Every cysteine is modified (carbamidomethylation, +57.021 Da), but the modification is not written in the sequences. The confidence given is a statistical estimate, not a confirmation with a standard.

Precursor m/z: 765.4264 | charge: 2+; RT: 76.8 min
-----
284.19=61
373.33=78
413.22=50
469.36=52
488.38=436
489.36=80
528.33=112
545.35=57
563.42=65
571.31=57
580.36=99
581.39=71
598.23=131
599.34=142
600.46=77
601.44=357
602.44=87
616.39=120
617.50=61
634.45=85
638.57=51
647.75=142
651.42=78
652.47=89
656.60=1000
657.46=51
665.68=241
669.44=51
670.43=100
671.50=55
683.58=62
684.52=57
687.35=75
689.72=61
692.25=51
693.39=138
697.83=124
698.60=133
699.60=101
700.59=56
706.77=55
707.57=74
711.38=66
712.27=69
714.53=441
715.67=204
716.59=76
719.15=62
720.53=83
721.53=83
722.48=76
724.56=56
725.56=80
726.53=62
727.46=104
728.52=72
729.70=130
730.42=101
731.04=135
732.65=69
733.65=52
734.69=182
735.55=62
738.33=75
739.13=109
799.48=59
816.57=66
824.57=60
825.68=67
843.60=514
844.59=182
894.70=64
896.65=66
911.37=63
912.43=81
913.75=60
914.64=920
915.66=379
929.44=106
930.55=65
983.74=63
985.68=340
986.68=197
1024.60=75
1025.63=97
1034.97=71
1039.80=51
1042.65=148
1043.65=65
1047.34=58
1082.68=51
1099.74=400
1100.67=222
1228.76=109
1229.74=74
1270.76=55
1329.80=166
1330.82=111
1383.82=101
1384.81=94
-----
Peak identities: 284.19 [b3-H2O]; 413.22 [b4-NH3]; 488.38 [y4]; 489.36 [y4 iso1]; 528.33 [b5-NH3 or y5-NH3]; 599.34 [b6-NH3]; 616.39 [b6 or y6]; 656.60 [y13-H2O^2+]; 665.68 [y13^2+]; 914.64 [y9]; 915.66 [y9 iso1]; 985.68 [y10]; 986.68 [y10 iso1]; 1024.60 [b11-H2O]; 1025.63 [b11-NH3]; 1042.65 [b11]; 1043.65 [b11 iso1]; 1082.68 [y11-H2O]; 1100.67 [y11]; 1228.76 [y12]; 1229.74 [y12 iso1]; 1329.80 [y13]; 1330.82 [y13 iso1]; 1383.82 [b14]; 1384.81 [b14 iso1]
Candidate: Q[+0.9840]ATKDAGKIAGLEVK
Conf.: 0.80
Close rivals: -
Observed mass: 1528.838 Da

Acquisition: Stool protein extracted with SDS/urea buffer; day 0 light sample spiked 1:1 into each 15N-labelled sample; in-solution trypsin digestion; LC-MS/MS on LTQ Orbitrap Elite. The sample: organism: Mus musculus gut microbiota; material: stool; treatment: 15N-labelled diet; mixture: labelled sample plus unlabelled day 0 reference. The proteins had been digested by trypsin. Spectra were recorded on LTQ Orbitrap Elite using CID fragmentation. Fragment masses are of low resolution, good to about 0.5 m/z.